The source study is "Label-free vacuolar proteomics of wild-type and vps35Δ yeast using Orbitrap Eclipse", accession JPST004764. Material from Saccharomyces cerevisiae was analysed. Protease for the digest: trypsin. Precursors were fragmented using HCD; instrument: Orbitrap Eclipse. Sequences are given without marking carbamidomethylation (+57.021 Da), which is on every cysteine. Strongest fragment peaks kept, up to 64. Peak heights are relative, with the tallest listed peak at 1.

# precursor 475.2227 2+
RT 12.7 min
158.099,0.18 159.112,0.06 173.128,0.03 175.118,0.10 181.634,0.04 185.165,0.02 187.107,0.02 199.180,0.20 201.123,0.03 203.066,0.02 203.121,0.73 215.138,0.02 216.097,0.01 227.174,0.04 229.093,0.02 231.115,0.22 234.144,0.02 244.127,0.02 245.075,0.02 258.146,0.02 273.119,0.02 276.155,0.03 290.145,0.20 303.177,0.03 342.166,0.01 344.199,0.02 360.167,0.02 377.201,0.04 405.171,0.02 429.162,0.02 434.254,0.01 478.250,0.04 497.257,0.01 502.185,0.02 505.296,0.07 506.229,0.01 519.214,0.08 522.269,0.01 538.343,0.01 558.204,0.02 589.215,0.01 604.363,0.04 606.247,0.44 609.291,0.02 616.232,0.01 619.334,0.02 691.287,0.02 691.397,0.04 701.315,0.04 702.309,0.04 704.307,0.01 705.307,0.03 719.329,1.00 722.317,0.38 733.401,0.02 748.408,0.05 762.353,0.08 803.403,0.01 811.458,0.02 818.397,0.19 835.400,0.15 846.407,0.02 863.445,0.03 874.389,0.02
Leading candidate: MVLSNDDR
Confidence: 0.99
Not ruled out: none
PTMs: none
Elemental formula: C37H64N12O15S
Error: -2.8 ppm
Share of listed intensity explained: 61%
Protein's organism: Saccharomyces cerevisiae
Precursor neutral mass: 948.431 Da
Residues whose order the peaks leave open: none
Assignments:
internal-LS-CO: 173.128
y1: 175.118
internal-LS: 201.123
a2: 203.121
b2: 231.115
y2-NH3: 273.119
y2: 290.145
b3: 344.199
y6^2+: 360.167
y3: 405.171
y4-NH3: 502.185
y4: 519.214
y5-NH3: 589.215
y5: 606.247
y6-H2O: 701.315
y6-NH3: 702.309
y6: 719.329
y7: 818.397
Apparently also in the isolation window: LLDETTEK/2 at m/z 474.75, with b2 227.174, y2 276.155, y3 377.201, y4 478.250, y6 722.317, y7 835.400